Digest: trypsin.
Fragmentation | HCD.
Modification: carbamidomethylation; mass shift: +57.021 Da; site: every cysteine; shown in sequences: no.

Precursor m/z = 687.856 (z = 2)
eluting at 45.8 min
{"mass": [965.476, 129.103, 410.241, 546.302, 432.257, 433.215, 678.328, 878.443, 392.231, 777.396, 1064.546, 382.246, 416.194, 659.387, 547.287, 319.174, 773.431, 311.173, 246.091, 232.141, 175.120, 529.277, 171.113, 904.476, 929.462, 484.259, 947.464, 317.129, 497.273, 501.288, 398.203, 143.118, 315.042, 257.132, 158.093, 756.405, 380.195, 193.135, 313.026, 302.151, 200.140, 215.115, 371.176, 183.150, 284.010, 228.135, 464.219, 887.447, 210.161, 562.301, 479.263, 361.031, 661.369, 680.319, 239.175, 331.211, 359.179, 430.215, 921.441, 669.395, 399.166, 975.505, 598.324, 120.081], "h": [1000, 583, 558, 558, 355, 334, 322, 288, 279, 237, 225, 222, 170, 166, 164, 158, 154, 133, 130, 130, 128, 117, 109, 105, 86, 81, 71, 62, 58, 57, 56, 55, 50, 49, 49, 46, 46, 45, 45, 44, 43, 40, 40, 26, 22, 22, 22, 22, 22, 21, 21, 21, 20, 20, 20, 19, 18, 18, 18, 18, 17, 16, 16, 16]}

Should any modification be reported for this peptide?
Yes; cyclisation to pyroglutamate on the N-terminus.

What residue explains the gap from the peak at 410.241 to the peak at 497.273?
Taking the difference yields 87.032, in agreement with serine (S), residue mass 87.032.

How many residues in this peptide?
Its length is 13 residues.

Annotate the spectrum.
  965.476 y9
  410.241 b4
  432.257 y4
  678.328 y6
  878.443 y8
  392.231 b4-H2O
  777.396 y7
  1064.546 y10
  382.246 a4
  547.287 y5
  311.173 b3
  232.141 y2
  175.120 y1
  529.277 y5-H2O
  947.464 y9-H2O
  497.273 b5
  158.093 y1-NH3
  380.195 y7-H2O++
  200.140 internal-AK
  215.115 y2-NH3
  479.263 b5-H2O
  331.211 y3
  598.324 b6

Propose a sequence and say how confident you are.
[Gln->pyro-Glu]-QAKVSTVMDTVGR, confident

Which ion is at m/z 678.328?
You are looking at y6 at m/z 678.328, which corresponds to the last 6 residues (MDTVGR), charge 1+.